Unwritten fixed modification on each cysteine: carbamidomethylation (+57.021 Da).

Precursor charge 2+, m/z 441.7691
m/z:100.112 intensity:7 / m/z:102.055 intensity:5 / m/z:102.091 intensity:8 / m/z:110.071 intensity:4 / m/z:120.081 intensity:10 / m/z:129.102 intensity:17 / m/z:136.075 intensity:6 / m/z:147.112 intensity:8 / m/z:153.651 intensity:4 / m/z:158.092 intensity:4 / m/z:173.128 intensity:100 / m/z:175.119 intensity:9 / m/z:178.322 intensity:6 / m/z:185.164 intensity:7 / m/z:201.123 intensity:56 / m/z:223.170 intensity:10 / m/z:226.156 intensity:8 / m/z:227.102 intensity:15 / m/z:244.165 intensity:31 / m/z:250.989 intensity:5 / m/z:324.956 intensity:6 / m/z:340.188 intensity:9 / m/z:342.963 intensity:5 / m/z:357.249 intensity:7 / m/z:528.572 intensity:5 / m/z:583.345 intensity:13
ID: TVVPEIPK (99%)
Mods: none
Molecular formula: C41H71N9O12
Theoretical neutral mass: 881.5222 Da
Error: +1.6 ppm
Explained intensity: 73%
Bond coverage: 5 of 7
Interpreted peaks:
m/z 147.11: y1 +K
m/z 244.17: y2 +P
m/z 357.25: y3 +I
m/z 583.35: y5 +PE
m/z 201.12: b2 +TV
m/z 129.10: y1-H2O
m/z 226.16: y2-H2O
m/z 173.13: a2
m/z 227.10: internal PE
m/z 340.19: internal PEI
m/z 102.06: E immonium

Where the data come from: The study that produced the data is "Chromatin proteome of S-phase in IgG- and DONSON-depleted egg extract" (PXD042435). Biological source: Xenopus laevis. Sample conditions: material: egg extract replicating chromatin; fraction: band 07. Protease for the digest: trypsin. The data come from Orbitrap Fusion Lumos.